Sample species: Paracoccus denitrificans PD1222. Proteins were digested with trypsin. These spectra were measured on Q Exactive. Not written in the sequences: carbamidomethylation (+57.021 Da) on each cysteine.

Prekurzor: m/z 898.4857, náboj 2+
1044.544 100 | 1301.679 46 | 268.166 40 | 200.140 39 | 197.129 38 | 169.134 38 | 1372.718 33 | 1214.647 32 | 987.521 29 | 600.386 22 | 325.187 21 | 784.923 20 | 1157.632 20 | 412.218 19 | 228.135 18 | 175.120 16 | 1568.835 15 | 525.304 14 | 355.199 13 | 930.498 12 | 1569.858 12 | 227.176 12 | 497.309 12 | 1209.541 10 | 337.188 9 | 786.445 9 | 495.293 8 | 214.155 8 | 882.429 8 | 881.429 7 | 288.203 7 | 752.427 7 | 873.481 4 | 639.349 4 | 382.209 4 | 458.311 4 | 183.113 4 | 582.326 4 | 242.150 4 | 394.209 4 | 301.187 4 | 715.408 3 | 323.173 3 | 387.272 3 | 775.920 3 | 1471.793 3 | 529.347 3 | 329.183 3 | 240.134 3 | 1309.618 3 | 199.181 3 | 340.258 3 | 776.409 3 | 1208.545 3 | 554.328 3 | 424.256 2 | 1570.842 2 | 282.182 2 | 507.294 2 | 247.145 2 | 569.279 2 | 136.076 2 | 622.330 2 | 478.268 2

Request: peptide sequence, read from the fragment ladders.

The neutral mass calculated from the precursor m/z 898.4857 and charge 2+ is 1794.957 Da.

y series from the C-terminal end, starting value H2O + H+ (19.018):
y1 175.120: +156.102 = R
y2 288.203: +113.083 = L/I
y3 387.272: +99.069 = V
y4 458.311: +71.039 = A
y5 529.347: +71.036 = A
y6 600.386: +71.039 = A
y7 715.408: +115.022 = D
y8 786.445: +71.037 = A
y9 873.481: +87.036 = S
y10 930.498: +57.017 = G
y11 987.521: +57.023 = G
y12 1044.544: +57.023 = G
y13 1157.632: +113.088 = L/I
y14 1214.647: +57.015 = G
y15 1301.679: +87.032 = S
y16 1372.718: +71.039 = A
y17 1471.793: +99.075 = V
y18 1568.835: +97.042 = P
From the final y ion to the whole peptide (MH+): 227.13 = a gap (could be A + R, or L/I + N, or Q + V, in either order)

b series, N-terminal residue first, counted from a proton (1.007):
b2 228.135: +227.128 = a gap (could be A + R, or L/I + N, or Q + V, in either order)
b3 325.187: +97.052 = P
b4 424.256: +99.069 = V
b5 495.293: +71.037 = A
b6 582.326: +87.033 = S
b7 639.349: +57.023 = G
b8 752.427: +113.078 = L/I

Partial sequence: [gap 227.128]PVASGLGGGSADAAAVLR. Read L as L or I.

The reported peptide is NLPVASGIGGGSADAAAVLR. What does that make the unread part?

227.128 Da is NL, whose residues add up to 227.127.
Total: 1794.959 Da calculated, 1794.957 Da from the precursor.

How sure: 99%
Interpreted peaks: y12 (1044.544); y15 (1301.679); internal-PVA (268.166); a2 (200.140); internal-PV (197.129); internal-PV-28 (169.134); y16 (1372.718); y14 (1214.647); y11 (987.521); y6 (600.386); b3 (325.187); y18(2+) (784.923); y13 (1157.632); internal-PVASG (412.218); b2 (228.135); y1 (175.120); y18 (1568.835); internal-PVASGI (525.304); internal-PVAS (355.199); y10 (930.498); y8 (786.445); b5 (495.293); y2 (288.203); b8 (752.427); y9 (873.481); b7 (639.349); y4 (458.311); b6 (582.326); internal-AAV (242.150); y7 (715.408); y3 (387.272); y18-18(2+) (775.920); y17 (1471.793); y5 (529.347); internal-ASGI (329.183); y18-17(2+) (776.409); a6 (554.328); b4 (424.256); b7-17 (622.330); b5-17 (478.268)